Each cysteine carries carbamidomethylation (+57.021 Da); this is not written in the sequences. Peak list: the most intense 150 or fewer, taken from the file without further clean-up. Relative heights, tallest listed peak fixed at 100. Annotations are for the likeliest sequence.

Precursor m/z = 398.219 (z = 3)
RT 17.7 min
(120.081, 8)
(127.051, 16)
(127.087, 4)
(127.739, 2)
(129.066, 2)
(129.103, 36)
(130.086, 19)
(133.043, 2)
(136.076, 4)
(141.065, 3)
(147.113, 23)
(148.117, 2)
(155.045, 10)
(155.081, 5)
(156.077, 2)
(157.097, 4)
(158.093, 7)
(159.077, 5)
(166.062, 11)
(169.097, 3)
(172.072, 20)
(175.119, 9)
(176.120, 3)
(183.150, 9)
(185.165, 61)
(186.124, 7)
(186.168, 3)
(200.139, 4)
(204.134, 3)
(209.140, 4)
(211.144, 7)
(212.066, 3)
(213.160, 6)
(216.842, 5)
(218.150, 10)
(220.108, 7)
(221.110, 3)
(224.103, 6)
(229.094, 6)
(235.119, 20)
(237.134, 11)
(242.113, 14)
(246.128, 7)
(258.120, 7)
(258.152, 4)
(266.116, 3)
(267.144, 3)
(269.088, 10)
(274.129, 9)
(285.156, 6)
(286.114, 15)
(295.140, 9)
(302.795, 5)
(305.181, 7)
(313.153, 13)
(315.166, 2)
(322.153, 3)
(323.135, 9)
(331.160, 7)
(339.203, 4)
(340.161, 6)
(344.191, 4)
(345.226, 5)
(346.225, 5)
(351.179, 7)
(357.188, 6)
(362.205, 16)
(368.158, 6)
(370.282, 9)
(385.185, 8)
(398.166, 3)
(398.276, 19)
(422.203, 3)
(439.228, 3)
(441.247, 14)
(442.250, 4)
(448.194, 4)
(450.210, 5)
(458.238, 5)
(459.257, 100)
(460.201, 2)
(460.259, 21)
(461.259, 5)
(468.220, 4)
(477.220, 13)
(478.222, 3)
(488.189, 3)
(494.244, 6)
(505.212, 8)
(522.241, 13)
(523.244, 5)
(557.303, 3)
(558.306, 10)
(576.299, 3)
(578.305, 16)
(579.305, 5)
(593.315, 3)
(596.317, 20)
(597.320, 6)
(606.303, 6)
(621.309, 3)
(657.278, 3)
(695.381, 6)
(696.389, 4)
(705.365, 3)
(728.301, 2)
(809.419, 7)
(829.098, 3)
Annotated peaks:
m/z 147.113: y1
m/z 218.150: y2
m/z 305.181: y3
m/z 362.205: y4
m/z 459.257: y5
m/z 596.317: y6
m/z 695.381: y7
m/z 809.419: y8
m/z 213.160: b2
m/z 129.103: y1-H2O
m/z 130.086: y1-NH3
m/z 200.139: y2-H2O
m/z 344.191: y4-H2O
m/z 441.247: y5-H2O
m/z 578.305: y6-H2O
m/z 185.165: a2
m/z 224.103: int(PGS-H2O)
m/z 242.113: int(PGS)
m/z 286.114: int(GNN)
m/z 313.153: int(PGSA)
m/z 351.179: int(NVH)
m/z 385.185: int(VGNN)
m/z 148.117: y1 isotope
m/z 186.168: a2 isotope
m/z 442.250: y5-H2O isotope
m/z 460.259: y5 isotope
m/z 461.259: y5 2nd isotope
m/z 579.305: y6-H2O isotope
m/z 597.320: y6 isotope
m/z 696.389: y7 isotope
Possible sequences:
1. IVGNNVHPGSAK (confidence 99%)
Mods: none
Elemental formula: C51H85N17O16
Explained intensity: 50%
Bonds covered: 9 of 11
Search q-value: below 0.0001
From protein: Peptidase T (pepT, B4EVF6)
Protein positions: 217-228
Neutral mass: 1191.635 Da
Residues the ladder does not order: I1-V2, G3-N4

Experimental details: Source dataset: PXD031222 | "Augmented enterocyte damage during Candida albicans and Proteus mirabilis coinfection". The study's record names Candida albicans and Proteus mirabilis HI4320. Sample conditions: strain: HI4320; medium: KBM cell culture medium; treatment: none (unconditioned medium); time: 5 h. The proteins had been digested by trypsin. The instrument was Q Exactive HF.